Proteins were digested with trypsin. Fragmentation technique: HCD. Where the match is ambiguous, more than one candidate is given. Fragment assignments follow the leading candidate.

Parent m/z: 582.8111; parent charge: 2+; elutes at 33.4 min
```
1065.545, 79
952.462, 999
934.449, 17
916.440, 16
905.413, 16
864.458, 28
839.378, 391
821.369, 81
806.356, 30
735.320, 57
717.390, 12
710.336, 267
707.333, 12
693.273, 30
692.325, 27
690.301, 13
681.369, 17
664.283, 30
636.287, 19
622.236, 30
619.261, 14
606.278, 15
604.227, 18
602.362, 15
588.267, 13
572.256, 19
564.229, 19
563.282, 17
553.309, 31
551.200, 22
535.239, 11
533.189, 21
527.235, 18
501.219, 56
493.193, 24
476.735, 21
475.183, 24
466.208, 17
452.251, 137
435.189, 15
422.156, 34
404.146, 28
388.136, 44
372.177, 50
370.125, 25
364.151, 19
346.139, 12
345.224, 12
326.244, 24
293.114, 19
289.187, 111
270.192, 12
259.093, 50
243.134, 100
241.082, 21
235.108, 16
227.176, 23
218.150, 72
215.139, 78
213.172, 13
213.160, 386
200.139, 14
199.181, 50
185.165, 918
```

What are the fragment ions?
{"y2": 218.150, "y3": 289.187, "y4": 452.251, "y6": 710.336, "y7": 839.378, "y8": 952.462, "y8^2+": 476.735, "y9": 1065.545, "b2": 213.160, "b3": 326.244, "y2-H2O": 200.139, "y5-H2O": 563.282, "y6-H2O": 692.325, "y7-H2O": 821.369, "y8-H2O": 934.449, "a2": 185.165, "IL-CO internal": 199.181, "LE-CO internal": 215.139, "IL internal": 227.176, "YA internal": 235.108, "EE-H2O internal": 241.082, "LE internal": 243.134, "EE internal": 259.093, "EY internal": 293.114, "EYA-H2O internal": 346.139, "EYA internal": 364.151, "EEE-H2O internal": 370.125, "LEE internal": 372.177, "EEE internal": 388.136, "EEY-H2O internal": 404.146, "EEY internal": 422.156, "EYAA internal": 435.189, "EEYA internal": 493.193, "LEEE internal": 501.219, "EEEY internal": 551.200}

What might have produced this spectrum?
VILEEEYAAK [99%]